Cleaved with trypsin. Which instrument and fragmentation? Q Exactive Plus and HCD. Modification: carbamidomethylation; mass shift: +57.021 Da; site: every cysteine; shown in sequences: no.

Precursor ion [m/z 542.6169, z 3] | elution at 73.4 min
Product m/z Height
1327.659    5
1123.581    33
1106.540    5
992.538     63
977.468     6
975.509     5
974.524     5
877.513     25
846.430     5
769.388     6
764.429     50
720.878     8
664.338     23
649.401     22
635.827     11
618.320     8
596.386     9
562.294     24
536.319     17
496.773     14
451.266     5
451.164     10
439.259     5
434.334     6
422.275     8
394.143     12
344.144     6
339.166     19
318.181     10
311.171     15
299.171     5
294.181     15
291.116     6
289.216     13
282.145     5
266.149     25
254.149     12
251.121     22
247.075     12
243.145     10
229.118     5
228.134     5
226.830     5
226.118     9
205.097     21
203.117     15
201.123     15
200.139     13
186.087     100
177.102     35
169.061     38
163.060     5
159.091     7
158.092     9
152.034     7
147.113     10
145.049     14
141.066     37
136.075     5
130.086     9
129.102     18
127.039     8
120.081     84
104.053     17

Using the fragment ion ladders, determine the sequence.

Since the precursor at m/z 542.6169 has charge 3+, its neutral mass is 1624.829 Da.

y series (read from the C-terminus; start 19.018, water plus a proton):
y1 147.113: +128.095 = K
y2 294.181: +147.068 = F
y3 422.275: +128.094 = K
y4 536.319: +114.044 = N
y5 649.401: +113.082 = L/I
y6 764.429: +115.028 = D
y7 877.513: +113.084 = L/I
y8 992.538: +115.025 = D
y9 1123.581: +131.043 = M
y11 1327.659: +204.078 = maybe F + G; order not shown
From the final y ion to the full peptide (MH+): 298.18 = residues left unassigned

Reading from the N-terminal end, the b series starts at a proton (1.007):
b2 186.087: +185.080 = maybe A + N, or G + Q; order not shown
b3 299.171: +113.084 = L/I

So far the sequence reads <185.080>L<204.078>MDLDLNKFK, with masses in place of the unread parts. Mass does not tell L from I, so L stands for either.

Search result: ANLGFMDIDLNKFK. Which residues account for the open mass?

AN weighs 185.080, for the gap of 185.080.
GF weighs 204.090, for the gap of 204.078.
The whole peptide comes to 1624.828 Da, against 1624.829 measured.

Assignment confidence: high, 99%
Labelled peaks: immonium M 104.053, immonium F 120.081, y1-H2O 129.102, y1-NH3 130.086, y1 147.113, a2 158.092, b2-NH3 169.061, internal GF-CO 177.102, b2 186.087, internal NL-CO 200.139, internal DI-CO 201.123, internal GF 205.097, internal NL 228.134, internal DI 229.118, internal NK 243.145, internal MD 247.075, b3-NH3 282.145, y2 294.181, b3 299.171, internal LGF 318.181, b4-NH3 339.166, internal DID 344.144, internal FMD 394.143, y3 422.275, y7^2 439.259, internal GFMD 451.164, y8^2 496.773, y4 536.319, y9^2 562.294, y10^2 635.827, y5 649.401, y11^2 664.338, y12^2 720.878, y6 764.429, y13-NH3^2 769.388, y7 877.513, y8-H2O 974.524, y8-NH3 975.509, y8 992.538, y9 1123.581, y11 1327.659